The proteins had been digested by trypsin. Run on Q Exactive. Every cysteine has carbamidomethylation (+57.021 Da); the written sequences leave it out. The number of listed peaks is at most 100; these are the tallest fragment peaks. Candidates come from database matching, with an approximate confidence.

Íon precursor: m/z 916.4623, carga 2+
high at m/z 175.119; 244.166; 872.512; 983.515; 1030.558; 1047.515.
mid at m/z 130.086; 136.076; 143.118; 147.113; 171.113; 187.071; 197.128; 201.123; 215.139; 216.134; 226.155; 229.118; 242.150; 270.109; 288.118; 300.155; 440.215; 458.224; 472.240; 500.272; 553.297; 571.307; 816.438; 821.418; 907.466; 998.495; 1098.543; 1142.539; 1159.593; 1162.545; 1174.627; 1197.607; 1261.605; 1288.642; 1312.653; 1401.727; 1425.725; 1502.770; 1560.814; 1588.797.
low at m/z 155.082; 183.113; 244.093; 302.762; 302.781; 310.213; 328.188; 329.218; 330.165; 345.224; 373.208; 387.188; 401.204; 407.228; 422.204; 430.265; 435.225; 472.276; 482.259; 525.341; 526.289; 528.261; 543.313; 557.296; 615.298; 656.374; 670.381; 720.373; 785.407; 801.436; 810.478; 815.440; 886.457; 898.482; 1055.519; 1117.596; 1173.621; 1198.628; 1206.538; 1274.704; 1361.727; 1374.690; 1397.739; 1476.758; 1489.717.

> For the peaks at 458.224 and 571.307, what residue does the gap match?
The gap is 113.083, which matches leucine or isoleucine (L/I), residue mass 113.084.

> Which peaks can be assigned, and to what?
ion	m/z
y1	175.12
y6	720.37
y7	821.42
y9	1047.52
y10	1162.55
y11	1261.61
y12	1374.69
y13	1489.72
b2	171.11
b3	242.15
b5	458.22
b6	571.31
b7	670.38
b8	785.41
y6-CH4SO	656.37
y9-CH4SO	983.52
y10-CH4SO	1098.54
y11-CH4SO	1197.61
y13-CH4SO	1425.73
b5-H2O	440.22
b6-H2O	553.30
a2	143.12
a6	543.31
p-H2O^2+	907.47
ATD-H2O internal	270.11
ATD internal	288.12
GEI internal	300.16
DIV internal	328.19
TDI internal	330.17
VATD internal	387.19
ATDI internal	401.20

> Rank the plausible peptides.
AVATDIVDPETGEIVM(+15.99)R, 99%

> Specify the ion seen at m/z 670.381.
That's b7 at m/z 670.381, in other words the first 7 residues (AVATDIV), charge 1+.

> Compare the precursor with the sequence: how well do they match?
Calculated m/z 916.4589 implies an error of +3.7 ppm.